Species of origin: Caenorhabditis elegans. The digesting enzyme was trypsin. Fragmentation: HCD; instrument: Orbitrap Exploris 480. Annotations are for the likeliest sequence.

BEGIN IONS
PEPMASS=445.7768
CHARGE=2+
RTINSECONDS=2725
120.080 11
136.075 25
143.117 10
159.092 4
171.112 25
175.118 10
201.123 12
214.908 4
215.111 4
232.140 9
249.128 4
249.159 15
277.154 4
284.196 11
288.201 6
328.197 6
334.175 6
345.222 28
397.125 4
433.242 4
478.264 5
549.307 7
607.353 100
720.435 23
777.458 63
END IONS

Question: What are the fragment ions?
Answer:
| m/z | ion |
|---|---|
| 175.118 | y1 +R |
| 232.140 | y2 +G |
| 345.222 | y3 +L |
| 607.353 | y5 +YV |
| 720.435 | y6 +L |
| 777.458 | y7 +G |
| 171.112 | b2 +LG |
| 284.196 | b3 +L |
| 215.111 | y2-NH3 |
| 328.197 | y3-NH3 |
| 143.117 | a2 |
| 249.159 | internal LY-CO |
| 277.154 | internal LY |
| 334.175 | internal GLY |
| 433.242 | internal GLYV |
| 136.075 | imm Y |

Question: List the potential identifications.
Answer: LGLYVLGR - 0.99

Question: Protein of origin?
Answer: Intron-binding protein aquarius (emb-4, Q9U1Q7), residues 1301 to 1308.